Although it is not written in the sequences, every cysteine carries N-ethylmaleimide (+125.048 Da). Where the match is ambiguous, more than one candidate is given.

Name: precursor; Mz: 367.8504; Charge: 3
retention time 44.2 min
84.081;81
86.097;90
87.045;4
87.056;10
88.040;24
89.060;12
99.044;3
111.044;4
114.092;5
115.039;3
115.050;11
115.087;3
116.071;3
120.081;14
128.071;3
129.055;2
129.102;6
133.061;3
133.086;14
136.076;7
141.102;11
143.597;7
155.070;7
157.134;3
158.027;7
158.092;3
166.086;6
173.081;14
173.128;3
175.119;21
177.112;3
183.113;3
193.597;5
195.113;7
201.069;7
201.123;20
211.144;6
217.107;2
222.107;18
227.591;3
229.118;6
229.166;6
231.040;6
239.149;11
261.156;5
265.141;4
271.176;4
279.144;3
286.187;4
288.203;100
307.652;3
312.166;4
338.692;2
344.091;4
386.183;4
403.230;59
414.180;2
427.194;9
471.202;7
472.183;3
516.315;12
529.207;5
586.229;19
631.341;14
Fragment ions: L/I immonium (86.10), D immonium (88.04), y1-NH3 (158.09), y1 (175.12), internal DI-CO (201.12), b2-NH3²⁺ (227.59), internal DI (229.12), y2-NH3 (271.18), y2 (288.20), internal CD (344.09), y3 (403.23), b2 (471.20), y4 (516.32), b3 (586.23), y5 (631.34)
Top hit: K(+114.04)CDIDIR [very strong, 99%]
Modifications: a diglycine remnant of ubiquitin on K1
Chemical formula: C45H76N14O16S
Calculated monoisotopic mass: 1100.5284 Da
Observed mass: 1100.529 Da
Termini: one end was not made by the enzyme
Order not shown by the fragments: K1-C2

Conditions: This one is from Caenorhabditis elegans. Sample details: material: whole worms; genotype: wild type; time: day 5 of adulthood; extract: diGly (K-ε-GG) peptide enrichment; treatment: rpn-6 RNAi. The peptides result from digestion with trypsin. Data were collected with HCD fragmentation on Q Exactive HF.